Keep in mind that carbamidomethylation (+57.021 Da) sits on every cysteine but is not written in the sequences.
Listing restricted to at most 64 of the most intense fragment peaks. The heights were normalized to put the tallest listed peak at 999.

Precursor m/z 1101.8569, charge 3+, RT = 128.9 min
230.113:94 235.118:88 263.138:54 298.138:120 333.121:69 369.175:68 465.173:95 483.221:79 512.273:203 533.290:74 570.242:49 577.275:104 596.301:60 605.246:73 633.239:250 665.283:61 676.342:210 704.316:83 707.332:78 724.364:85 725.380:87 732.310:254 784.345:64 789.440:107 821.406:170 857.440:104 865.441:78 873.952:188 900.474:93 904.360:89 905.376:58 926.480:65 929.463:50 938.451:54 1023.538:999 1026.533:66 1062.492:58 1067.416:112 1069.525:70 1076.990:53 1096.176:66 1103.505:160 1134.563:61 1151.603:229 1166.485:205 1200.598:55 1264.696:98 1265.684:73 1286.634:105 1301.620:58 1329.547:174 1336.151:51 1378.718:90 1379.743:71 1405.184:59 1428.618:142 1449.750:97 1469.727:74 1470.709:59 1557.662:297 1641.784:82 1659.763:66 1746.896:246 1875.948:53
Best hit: NSMYHVGDYVYVEPAEANLQPHIVCIER - 99%
Modified residues: only the fixed ones; Formula: C146H219N39O45S2; Calculated mass: 3302.5489 Da; Mass error: +0.0 ppm; Cleavages seen: 18 of 27; Protein: Protein polybromo-1 (PBRM1, Q86U86); Protein positions: 955-982; Taxon: Homo sapiens; Order not shown by the fragments: N1-M3, Y4-H5, G7-D8, P14-E16, C25-R28
Interpreted peaks: int(PH) = 235.118; int(YV) = 263.138; int(EPA) = 298.138; b3 = 333.121; int(PAEA) = 369.175; int(PAEAN) = 483.221; y8^2 = 512.273; y4 = 577.275; int(PAEANL) = 596.301; a5 = 605.246; b5 = 633.239; b11^2 = 665.283; y5 = 676.342; a6 = 704.316; y12^2 = 725.380; b6 = 732.310; y6 = 789.440; y15-17^2 = 865.441; y15^2 = 873.952; b8 = 904.360; y7 = 926.480; y16-18^2 = 929.463; y8 = 1023.538; b9 = 1067.416; y18^2 = 1069.525; b19^2 = 1076.990; precursor-17^3 = 1096.176; y9-17 = 1134.563; y9 = 1151.603; b10 = 1166.485; y20^2 = 1200.598; y10 = 1264.696; y22^2 = 1286.634; b11 = 1329.547; y23^2 = 1336.151; y11 = 1378.718; b12 = 1428.618; y12 = 1449.750; b13 = 1557.662; y15 = 1746.896; y16 = 1875.948

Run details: The analysed material came from Homo sapiens. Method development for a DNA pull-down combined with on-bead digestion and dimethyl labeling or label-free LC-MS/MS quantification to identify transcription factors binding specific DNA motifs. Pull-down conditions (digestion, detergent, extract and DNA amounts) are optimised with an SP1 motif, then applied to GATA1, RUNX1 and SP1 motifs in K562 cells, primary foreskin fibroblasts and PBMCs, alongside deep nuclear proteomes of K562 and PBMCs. Sample conditions: strain: K562; treatment: none (nuclear proteome); extract: nuclear extract, FASP digest; method: label-free, SAX fractionation; fraction: SAX pH 3. Protease: trypsin. Ion dissociation was performed by HCD.